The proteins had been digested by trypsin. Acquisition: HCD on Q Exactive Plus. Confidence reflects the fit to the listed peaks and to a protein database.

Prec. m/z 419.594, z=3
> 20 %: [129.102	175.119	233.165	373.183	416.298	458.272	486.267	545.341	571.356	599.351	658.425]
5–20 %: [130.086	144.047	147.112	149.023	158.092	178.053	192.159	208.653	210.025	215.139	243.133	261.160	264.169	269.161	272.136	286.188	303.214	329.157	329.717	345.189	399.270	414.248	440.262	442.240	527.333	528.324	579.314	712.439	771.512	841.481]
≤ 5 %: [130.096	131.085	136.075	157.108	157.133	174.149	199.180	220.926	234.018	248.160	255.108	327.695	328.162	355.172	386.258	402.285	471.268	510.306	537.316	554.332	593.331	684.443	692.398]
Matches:
#1 RDTLLLELKR: 0.99
Share of listed intensity explained: 75%
Bonds covered: 8 of 9
Observed mass: 1255.760 Da
Order taken from the database: R1-D2
Fragment annotation: 486.267 b4 | 545.341 y4 | 599.351 b5 | 658.425 y5 | 175.119 y1 | 416.298 y3 | 373.183 b3 | 458.272 a4 | 571.356 a5 | 329.717 y5(2+) | 712.439 b6 | 303.214 y2 | 272.136 b2 | 286.188 y2-NH3 | 264.169 y4-H2O(2+) | 527.333 y4-H2O | 771.512 y6 | 215.139 int. TL | 345.189 a3 | 841.481 b7 | 158.092 y1-NH3 | 208.653 y3(2+) | 243.133 int. LE | 399.270 y3-NH3 | 684.443 a6 | 157.108 y1-H2O | 355.172 b3-H2O | 386.258 y6(2+) | 255.108 b2-NH3